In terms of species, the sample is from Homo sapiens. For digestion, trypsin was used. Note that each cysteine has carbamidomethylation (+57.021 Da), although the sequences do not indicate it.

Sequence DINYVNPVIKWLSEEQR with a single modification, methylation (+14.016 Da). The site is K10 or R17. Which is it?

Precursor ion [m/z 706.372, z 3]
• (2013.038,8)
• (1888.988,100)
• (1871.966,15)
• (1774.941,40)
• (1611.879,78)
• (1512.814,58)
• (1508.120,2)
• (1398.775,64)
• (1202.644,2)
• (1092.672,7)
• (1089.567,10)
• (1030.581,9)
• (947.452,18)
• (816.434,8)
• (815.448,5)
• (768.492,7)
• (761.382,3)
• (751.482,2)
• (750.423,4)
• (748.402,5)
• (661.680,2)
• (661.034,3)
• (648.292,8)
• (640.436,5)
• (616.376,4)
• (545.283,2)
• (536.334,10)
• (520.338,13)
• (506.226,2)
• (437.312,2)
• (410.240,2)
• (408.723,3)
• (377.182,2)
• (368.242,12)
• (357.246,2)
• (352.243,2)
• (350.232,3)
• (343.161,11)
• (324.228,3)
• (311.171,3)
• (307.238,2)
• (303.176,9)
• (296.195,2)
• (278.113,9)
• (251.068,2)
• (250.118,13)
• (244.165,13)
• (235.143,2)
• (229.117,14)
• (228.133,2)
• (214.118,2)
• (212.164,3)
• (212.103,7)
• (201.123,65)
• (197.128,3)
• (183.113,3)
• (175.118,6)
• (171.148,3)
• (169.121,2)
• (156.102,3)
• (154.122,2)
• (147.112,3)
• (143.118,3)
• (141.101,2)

The location is K10: DINYVNPVIK(+14.02)WLSEEQR. Supporting ion data: y(2) at 303.176, y(5) at 648.292 and y(7) at 947.452. Fit: K10, not R17.

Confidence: 90%
Explained peaks:
mz,ion
175.118,y(1)
197.128,PV internal
201.123,a(2)
212.103,NP internal
214.118,VN internal
228.133,IN internal
229.117,b(2)
250.118,NY-CO internal
278.113,NY internal
303.176,y(2)
311.171,VNP internal
343.161,b(3)
377.182,NYV internal
410.240,VNPV internal
506.226,b(4)
545.283,y(8)^2
648.292,y(5)
748.402,y(12)-NH3^2
751.482,PVIK(+14.02)WL internal
761.382,y(6)
947.452,y(7)
1089.567,y(8)
1202.644,y(9)
1398.775,y(11)
1512.814,y(12)
1611.879,y(13)
1774.941,y(14)
1871.966,y(15)-NH3
1888.988,y(15)